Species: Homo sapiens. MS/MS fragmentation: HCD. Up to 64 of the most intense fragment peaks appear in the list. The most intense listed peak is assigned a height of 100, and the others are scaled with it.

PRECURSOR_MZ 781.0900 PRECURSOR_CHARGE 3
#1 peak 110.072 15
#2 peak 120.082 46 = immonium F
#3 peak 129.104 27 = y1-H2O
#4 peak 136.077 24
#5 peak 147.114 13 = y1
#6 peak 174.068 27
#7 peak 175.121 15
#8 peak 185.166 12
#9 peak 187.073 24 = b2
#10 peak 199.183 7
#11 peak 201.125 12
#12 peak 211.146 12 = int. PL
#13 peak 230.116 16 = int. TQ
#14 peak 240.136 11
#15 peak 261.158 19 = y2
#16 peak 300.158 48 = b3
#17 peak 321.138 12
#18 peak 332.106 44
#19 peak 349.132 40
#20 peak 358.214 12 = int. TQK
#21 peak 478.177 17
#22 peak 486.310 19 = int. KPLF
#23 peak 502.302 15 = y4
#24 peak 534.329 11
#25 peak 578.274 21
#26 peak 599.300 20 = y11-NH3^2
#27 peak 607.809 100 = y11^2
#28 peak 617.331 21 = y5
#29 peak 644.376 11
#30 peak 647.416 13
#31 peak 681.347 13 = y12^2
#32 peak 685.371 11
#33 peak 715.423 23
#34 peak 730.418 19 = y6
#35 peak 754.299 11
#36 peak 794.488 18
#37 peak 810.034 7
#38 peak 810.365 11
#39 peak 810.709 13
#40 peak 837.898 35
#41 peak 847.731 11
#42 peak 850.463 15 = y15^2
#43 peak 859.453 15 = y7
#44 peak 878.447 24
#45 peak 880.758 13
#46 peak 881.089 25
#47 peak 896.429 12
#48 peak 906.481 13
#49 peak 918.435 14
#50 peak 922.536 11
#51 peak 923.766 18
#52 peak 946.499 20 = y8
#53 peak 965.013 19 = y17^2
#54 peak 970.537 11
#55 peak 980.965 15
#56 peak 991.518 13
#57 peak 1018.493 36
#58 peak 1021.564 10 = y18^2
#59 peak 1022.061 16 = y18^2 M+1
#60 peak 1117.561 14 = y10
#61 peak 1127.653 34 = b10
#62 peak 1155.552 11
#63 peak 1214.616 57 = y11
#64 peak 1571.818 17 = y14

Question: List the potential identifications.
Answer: GELLTQKPLFPGNSEIDQINK [secure]

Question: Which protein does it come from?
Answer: Cyclin-dependent kinase 11A (CDK11A, Q9UQ88), residues 617 to 637.